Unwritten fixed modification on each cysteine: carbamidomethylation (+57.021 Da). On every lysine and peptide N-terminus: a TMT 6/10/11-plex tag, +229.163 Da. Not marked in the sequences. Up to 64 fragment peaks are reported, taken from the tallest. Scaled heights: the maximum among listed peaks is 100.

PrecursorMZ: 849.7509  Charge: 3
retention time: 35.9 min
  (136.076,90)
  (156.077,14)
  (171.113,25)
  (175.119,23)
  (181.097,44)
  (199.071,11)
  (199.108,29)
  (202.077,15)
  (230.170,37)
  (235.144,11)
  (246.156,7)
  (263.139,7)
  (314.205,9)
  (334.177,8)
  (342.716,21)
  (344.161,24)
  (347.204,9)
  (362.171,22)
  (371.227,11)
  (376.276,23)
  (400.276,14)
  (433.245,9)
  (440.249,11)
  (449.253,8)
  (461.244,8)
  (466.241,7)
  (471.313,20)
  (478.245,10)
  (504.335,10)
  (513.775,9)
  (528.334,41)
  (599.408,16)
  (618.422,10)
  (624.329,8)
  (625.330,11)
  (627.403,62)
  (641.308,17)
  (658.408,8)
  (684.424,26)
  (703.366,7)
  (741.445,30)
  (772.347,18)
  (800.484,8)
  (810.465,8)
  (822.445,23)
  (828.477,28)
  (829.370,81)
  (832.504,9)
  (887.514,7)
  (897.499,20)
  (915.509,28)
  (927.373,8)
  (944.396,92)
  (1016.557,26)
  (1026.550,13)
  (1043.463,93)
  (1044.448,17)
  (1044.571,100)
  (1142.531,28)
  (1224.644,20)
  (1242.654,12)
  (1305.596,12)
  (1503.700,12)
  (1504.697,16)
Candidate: GIAGVGGSSEPTYVVN(deam)GMYMTAR (very strong)
Modified residues: deamidation on N16 | Molecular formula: C107[13C]4H176N27[15N]O36S2 | Calculated monoisotopic mass: 2546.2348 Da | Protein: SusC/RagA family TonB-linked outer membrane protein (EU348_04210, A0A411DJ50) | Position in protein: 103-125 | Precursor neutral mass: 2546.231 Da
Interpreted peaks:
  (136.076,90) immonium Y
  (156.077,14) unknown
  (171.113,25) int(PT-CO)
  (175.119,23) y1
  (181.097,44) int(PT-H2O)
  (199.071,11) unknown
  (199.108,29) int(PT)
  (202.077,15) unknown
  (230.170,37) tag ion
  (235.144,11) int(YV-CO)
  (246.156,7) y2
  (263.139,7) int(YV)
  (314.205,9) unknown
  (334.177,8) unknown
  (342.716,21) unknown
  (344.161,24) int(PTY-H2O)
  (347.204,9) y3
  (362.171,22) int(PTY)
  (371.227,11) unknown
  (376.276,23) unknown
  (400.276,14) b2
  (433.245,9) unknown
  (440.249,11) unknown
  (449.253,8) unknown
  (461.244,8) unknown
  (466.241,7) unknown
  (471.313,20) b3
  (478.245,10) y4
  (504.335,10) unknown
  (513.775,9) unknown
  (528.334,41) b4
  (599.408,16) a5
  (618.422,10) unknown
  (624.329,8) unknown
  (625.330,11) unknown
  (627.403,62) b5
  (641.308,17) y5
  (658.408,8) unknown
  (684.424,26) b6
  (703.366,7) unknown
  (741.445,30) b7
  (772.347,18) y6
  (800.484,8) a8
  (810.465,8) b8-H2O
  (822.445,23) unknown
  (828.477,28) b8
  (829.370,81) y7
  (832.504,9) unknown
  (887.514,7) a9
  (897.499,20) b9-H2O
  (915.509,28) b9
  (927.373,8) y8-NH3
  (944.396,92) y8
  (1016.557,26) unknown
  (1026.550,13) b10-H2O
  (1043.463,93) y9
  (1044.448,17) unknown
  (1044.571,100) unknown
  (1142.531,28) y10
  (1224.644,20) b12-H2O
  (1242.654,12) b12
  (1305.596,12) y11
  (1503.700,12) y13
  (1504.697,16) y13 iso1

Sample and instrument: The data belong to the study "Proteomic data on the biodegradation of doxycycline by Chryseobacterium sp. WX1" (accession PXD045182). Taxonomy: Chryseobacterium sp. P567. Recorded for this sample: strain: WX1; material: cells; time: 24 h; medium: doxycycline degradation medium. Proteins were digested with trypsin. Measured on Orbitrap Exploris 480 (HCD).